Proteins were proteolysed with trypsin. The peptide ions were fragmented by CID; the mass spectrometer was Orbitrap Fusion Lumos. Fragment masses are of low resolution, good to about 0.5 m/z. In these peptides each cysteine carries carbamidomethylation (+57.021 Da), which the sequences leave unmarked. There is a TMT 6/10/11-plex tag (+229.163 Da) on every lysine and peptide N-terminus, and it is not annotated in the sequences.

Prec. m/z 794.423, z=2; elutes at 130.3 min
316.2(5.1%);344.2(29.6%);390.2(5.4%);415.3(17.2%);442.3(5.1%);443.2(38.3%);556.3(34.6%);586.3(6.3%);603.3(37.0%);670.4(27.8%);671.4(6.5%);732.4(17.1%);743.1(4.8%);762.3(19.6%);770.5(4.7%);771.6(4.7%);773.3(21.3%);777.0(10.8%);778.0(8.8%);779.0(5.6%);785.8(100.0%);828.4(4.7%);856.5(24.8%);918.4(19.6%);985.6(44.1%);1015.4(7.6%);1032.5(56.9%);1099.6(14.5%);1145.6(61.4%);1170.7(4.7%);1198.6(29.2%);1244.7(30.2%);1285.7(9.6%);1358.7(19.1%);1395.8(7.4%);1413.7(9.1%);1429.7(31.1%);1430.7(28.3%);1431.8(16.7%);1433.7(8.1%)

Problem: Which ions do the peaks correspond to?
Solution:
316.2	a1
344.2	b1
390.2	y3
415.3	a2
443.2	b2
556.3	b3
586.3	y5-17
603.3	y5
670.4	b4
671.4	b4+i
732.4	y6
785.8	p-18^2
828.4	a5
856.5	b5
918.4	y7
985.6	b6
1015.4	y8-17
1032.5	y8
1099.6	b7
1145.6	y9
1170.7	a8
1198.6	b8
1244.7	y10
1285.7	b9
1395.8	b10-18
1413.7	b10

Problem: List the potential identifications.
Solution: NVINWENVSQR - high, 99%

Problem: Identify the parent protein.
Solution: Superoxide dismutase [Mn], mitochondrial (Sod2, P07895), residues 206 to 216.

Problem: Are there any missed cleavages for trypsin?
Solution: No, none.

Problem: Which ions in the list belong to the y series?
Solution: y3, y5, y6, y7, y8, y9 and y10.